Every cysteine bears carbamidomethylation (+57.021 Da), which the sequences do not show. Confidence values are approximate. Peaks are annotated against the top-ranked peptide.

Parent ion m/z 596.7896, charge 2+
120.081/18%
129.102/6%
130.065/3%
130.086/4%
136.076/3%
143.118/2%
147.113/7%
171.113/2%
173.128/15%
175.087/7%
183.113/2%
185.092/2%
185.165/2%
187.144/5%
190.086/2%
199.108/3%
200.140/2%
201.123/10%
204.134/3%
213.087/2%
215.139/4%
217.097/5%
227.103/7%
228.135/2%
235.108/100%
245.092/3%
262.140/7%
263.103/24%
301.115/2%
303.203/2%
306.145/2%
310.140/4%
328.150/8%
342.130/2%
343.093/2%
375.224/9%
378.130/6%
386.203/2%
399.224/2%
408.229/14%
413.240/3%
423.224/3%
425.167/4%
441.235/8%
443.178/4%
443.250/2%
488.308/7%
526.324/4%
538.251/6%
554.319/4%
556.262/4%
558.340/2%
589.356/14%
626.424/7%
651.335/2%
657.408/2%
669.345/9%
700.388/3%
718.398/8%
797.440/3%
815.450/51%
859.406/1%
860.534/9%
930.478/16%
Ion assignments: 147.113 y1+, 262.140 y2+, 375.224 y3+, 488.308 y4+, 589.356 y5+, 718.398 y6+, 815.450 y7+, 408.229 y7++, 930.478 y8+, 263.103 b2+, 378.130 b3+, 129.102 y1-H2O+, 130.086 y1-NH3+, 700.388 y6-H2O+, 797.440 y7-H2O+, 399.224 y7-H2O++, 245.092 b2-H2O+, 235.108 a2+, 185.092 internal DP-CO, 187.144 internal TL-CO, 199.108 internal PE-CO, 213.087 internal DP, 215.139 internal TL, 227.103 internal PE, 310.140 internal PET-H2O, 328.150 internal PET, 342.130 internal DPE, 441.235 internal PETL, 443.178 internal DPET, 443.250 internal TLLD, 554.319 internal PETLL, 669.345 internal PETLLD, 120.081 imm(F)
Interpretation: DFDPETLLDK
Estimated confidence: 99%
Modifications: none
Bond coverage: 8 of 9
Precursor neutral mass: 1191.565 Da

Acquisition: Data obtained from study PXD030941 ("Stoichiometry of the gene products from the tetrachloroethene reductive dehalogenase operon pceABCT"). Origin (species): Dehalobacter restrictus. The peptides come from proteins digested with trypsin. Run on Orbitrap Exploris 480, fragmented with HCD.